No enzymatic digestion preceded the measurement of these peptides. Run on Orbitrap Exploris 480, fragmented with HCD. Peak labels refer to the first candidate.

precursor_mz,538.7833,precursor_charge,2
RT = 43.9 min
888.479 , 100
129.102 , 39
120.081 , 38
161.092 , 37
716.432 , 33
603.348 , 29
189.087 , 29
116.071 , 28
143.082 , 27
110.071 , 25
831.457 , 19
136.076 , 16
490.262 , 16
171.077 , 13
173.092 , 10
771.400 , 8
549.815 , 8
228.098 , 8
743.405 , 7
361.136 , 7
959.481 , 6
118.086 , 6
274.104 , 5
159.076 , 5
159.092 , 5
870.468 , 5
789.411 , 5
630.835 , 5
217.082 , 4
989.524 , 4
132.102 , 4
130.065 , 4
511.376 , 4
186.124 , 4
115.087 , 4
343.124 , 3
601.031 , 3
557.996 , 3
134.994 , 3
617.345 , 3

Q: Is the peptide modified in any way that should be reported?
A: No, none.

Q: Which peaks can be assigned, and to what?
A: {"118.086": "y1", "490.262": "y4", "603.348": "y5", "716.432": "y6", "831.457": "y7", "888.479": "y8", "989.524": "y9", "189.087": "b2", "361.136": "b4", "743.405": "b7", "959.481": "b9", "870.468": "y8-H2O", "171.077": "b2-H2O", "228.098": "b3-H2O", "343.124": "b4-H2O", "161.092": "a2", "159.076": "int TG", "217.082": "int SE", "274.104": "int TGD"}

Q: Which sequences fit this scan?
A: {"STGDLLRSEV": 0.99}

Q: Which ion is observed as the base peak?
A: m/z 888.479: y8, the last 8 residues (GDLLRSEV), charge 1+.

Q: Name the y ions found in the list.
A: y1, y4, y5, y6, y7, y8 and y9.